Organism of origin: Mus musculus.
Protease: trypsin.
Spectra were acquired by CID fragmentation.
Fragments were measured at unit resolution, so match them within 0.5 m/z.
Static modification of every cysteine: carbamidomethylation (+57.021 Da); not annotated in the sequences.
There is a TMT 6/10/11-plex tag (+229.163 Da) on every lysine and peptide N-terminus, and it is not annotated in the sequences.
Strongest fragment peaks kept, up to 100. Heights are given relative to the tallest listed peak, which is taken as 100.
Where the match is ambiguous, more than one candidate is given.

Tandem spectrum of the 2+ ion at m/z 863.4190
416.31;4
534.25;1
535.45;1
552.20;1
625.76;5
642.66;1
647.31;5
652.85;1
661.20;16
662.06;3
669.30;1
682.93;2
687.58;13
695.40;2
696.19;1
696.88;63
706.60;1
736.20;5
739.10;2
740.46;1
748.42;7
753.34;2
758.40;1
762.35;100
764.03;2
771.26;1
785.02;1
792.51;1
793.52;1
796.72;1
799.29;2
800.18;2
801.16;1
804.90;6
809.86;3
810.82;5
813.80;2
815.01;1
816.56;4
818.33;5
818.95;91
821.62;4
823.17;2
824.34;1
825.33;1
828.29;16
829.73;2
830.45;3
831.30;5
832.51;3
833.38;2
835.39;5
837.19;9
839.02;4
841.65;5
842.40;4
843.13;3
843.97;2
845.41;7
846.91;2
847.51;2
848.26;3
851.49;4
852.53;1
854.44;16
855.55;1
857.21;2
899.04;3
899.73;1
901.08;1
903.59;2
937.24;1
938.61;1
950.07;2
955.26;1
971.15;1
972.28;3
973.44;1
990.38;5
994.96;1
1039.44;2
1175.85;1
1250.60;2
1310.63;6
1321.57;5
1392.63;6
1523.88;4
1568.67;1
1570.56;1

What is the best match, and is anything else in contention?
ADRDESSPYAAMLA, 99%

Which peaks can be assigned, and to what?
416.31	b2+
661.20	b10++
687.58	b4+
696.88	b11++
736.20	y7+
762.35	b12++
816.56	b5+
818.95	b13++
854.44	p-H2O++
903.59	b6+
972.28	b7-H2O+
990.38	b7+
1250.60	b9+
1310.63	y12+
1321.57	b10+
1392.63	b11+

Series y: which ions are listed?
y7 and y12.

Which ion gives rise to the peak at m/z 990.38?
The ion at m/z 990.38 is b7+, corresponding to the first 7 residues (ADRDESS), charge 1+.

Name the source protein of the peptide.
Small ribosomal subunit protein uS11 (Rps14, P62264), residues 64 to 77.

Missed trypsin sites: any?
1: after R3.